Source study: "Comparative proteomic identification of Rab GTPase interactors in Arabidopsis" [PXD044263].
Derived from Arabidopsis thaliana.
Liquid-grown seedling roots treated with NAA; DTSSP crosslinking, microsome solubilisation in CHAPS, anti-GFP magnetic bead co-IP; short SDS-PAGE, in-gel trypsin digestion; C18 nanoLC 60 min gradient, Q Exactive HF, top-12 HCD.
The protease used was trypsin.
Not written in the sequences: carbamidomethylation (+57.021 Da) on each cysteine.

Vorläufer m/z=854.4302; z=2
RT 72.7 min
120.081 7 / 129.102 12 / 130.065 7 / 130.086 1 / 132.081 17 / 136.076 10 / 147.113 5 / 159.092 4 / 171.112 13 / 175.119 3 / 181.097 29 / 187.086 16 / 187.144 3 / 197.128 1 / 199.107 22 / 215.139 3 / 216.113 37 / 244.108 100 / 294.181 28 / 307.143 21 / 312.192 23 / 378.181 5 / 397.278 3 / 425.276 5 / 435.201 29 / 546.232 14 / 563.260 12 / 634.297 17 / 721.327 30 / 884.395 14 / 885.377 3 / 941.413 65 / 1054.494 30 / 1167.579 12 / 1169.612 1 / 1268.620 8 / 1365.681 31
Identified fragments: 147.113: y(1) +K | 307.143: y(2) +C | 378.181: y(3) +A | 435.201: y(4) +G | 563.260: y(5) +Q | 634.297: y(6) +A | 721.327: y(7) +S | 884.395: y(8) +Y | 941.413: y(9) +G | 1054.494: y(10) +L | 1167.579: y(11) +L | 1268.620: y(12) +T | 1365.681: y(13) +P | 244.108: b(2) +GW | 129.102: y(1)-H2O | 130.086: y(1)-NH3 | 546.232: y(5)-NH3 | 216.113: a(2) | 171.112: LG internal | 181.097: PT-H2O internal | 187.144: TL-CO internal | 197.128: VP internal | 199.107: PT internal | 215.139: TL internal | 294.181: PTL-H2O internal | 312.192: PTL internal | 425.276: PTLL internal | 136.076: imm(Y) | 159.092: imm(W)
Candidate peptides:
  GWVPTLLGYSAQGACK (prob. 99%)
Mods: only the fixed ones; Precursor mass error: +0.5 ppm; Share of listed intensity explained: 91%; Cleavages seen: 14 of 15; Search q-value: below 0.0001